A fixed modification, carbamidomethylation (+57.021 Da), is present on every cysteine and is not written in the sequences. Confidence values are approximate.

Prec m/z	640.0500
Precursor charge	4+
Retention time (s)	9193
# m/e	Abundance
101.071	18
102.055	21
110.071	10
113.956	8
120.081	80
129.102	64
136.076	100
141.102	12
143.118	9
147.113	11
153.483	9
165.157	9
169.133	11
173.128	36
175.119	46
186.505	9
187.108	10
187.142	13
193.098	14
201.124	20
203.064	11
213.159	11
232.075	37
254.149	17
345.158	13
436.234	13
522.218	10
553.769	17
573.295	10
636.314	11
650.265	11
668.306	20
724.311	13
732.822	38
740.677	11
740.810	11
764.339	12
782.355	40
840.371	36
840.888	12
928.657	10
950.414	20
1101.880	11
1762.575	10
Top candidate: ACLISLGYDVENDRQGEAEFNR isolated at M+1, 90%
Mods: only the fixed ones | Chemical formula: C107H166N32O39S | Monoisotopic mass: 2555.1711 Da | Matched intensity: 59% | Cleavages seen: 10 of 21 | Source protein: Alpha-actinin-4 (ACTN4, O43707) | Protein positions: 792-813 | Measured neutral mass: 2556.171 Da (M+1 peak) | Order not shown by the fragments: A1-C2, I4-D9, N12-D13, Q15-E17, A18-E19, F20-N21
Annotation: [(175.119, "y1"), (436.234, "y3"), (636.314, "y5"), (950.414, "y8"), (553.769, "y9^2"), (668.306, "y11^2"), (732.822, "y12^2"), (782.355, "y13^2"), (232.075, "b2"), (345.158, "b3"), (724.311, "y12-NH3^2"), (173.128, "int IS-CO"), (201.124, "int IS"), (101.071, "imm. Q"), (102.055, "imm. E"), (120.081, "imm. F"), (136.076, "imm. Y")]

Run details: Sampled organism(s): Homo sapiens. Sample conditions: material: peripheral blood mononuclear cells; treatment: untreated control; extract: nuclear proteins; method: Q Exactive LC-MS/MS. Proteins were cut into peptides with trypsin. Spectra were acquired by HCD fragmentation.